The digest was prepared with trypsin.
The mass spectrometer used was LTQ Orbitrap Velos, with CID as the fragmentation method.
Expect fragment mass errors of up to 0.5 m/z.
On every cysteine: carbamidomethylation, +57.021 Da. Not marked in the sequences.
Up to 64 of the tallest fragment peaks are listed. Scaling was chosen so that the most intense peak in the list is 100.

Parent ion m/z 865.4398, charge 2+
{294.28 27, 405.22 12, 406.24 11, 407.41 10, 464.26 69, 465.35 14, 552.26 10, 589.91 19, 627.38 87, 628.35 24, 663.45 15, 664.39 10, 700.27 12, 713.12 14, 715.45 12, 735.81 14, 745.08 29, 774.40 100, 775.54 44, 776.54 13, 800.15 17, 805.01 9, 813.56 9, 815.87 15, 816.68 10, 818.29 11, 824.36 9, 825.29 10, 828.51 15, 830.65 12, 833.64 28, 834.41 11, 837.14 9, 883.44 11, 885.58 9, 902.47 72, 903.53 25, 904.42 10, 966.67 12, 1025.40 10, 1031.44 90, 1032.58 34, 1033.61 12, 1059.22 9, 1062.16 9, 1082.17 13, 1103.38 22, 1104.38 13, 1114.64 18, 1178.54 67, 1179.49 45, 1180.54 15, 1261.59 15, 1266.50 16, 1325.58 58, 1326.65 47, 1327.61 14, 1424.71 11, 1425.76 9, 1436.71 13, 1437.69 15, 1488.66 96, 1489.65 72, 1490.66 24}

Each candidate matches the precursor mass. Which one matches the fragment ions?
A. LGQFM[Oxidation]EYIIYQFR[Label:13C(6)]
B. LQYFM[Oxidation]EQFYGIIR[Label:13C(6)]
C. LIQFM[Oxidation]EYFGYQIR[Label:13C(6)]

B, that is, LQYFM[Oxidation]EQFYGIIR[Label:13C(6)]. Ion matches (b and y): 1 for A, 19 for B and 2 for C.

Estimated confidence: 0.99
Annotated peaks:
m/z 294.28: y(2)
m/z 405.22: b(3)
m/z 464.26: y(4)
m/z 465.35: y(4) isotope
m/z 552.26: b(4)
m/z 589.91: y(9)++
m/z 627.38: y(5)
m/z 628.35: y(5) isotope
m/z 663.45: y(10)++
m/z 745.08: y(11)++
m/z 774.40: y(6)
m/z 775.54: y(6) isotope
m/z 902.47: y(7)
m/z 903.53: y(7) isotope
m/z 1031.44: y(8)
m/z 1032.58: y(8) isotope
m/z 1103.38: b(8)
m/z 1104.38: b(8) isotope
m/z 1178.54: y(9)
m/z 1179.49: y(9) isotope
m/z 1266.50: b(9)
m/z 1325.58: y(10)
m/z 1326.65: y(10) isotope
m/z 1436.71: b(11)
m/z 1437.69: b(11) isotope
m/z 1488.66: y(11)
m/z 1489.65: y(11) isotope